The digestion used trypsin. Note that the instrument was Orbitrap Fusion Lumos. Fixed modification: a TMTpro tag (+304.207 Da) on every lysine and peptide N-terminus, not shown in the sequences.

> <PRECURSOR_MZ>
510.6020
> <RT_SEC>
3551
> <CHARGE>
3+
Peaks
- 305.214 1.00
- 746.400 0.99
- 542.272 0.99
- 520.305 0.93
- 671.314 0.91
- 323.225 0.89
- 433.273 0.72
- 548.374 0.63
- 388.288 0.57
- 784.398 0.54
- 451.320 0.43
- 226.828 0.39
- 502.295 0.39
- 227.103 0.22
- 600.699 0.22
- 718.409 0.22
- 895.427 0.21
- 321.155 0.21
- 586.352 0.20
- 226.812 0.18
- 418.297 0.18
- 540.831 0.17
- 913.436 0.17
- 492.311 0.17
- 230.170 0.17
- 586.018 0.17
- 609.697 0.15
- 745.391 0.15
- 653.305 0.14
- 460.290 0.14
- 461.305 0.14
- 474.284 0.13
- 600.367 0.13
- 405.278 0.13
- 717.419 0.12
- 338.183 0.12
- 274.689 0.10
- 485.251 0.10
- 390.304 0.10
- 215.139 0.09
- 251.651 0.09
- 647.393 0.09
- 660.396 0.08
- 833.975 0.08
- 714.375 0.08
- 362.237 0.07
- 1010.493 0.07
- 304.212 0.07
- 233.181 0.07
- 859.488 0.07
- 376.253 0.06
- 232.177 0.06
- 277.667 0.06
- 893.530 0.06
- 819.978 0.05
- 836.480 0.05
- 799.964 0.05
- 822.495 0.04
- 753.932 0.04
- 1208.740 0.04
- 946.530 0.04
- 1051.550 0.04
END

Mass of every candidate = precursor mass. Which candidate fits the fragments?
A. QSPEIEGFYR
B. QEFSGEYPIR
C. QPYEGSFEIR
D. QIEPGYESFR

A: QSPEIEGFYR.

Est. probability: 0.99
Fragment annotation: 227.103 int. PE, 305.214 tag ion, 321.155 y2-NH3+, 338.183 y2+, 405.278 a1+, 433.273 b1+, 485.251 y3+, 492.311 a2+, 502.295 b2-H2O+, 520.305 b2+, 542.272 y4+, 653.305 y5-H2O+, 671.314 y5+, 718.409 a4+, 746.400 b4+, 784.398 y6+, 859.488 b5+, 895.427 y7-H2O+, 913.436 y7+, 1010.493 y8+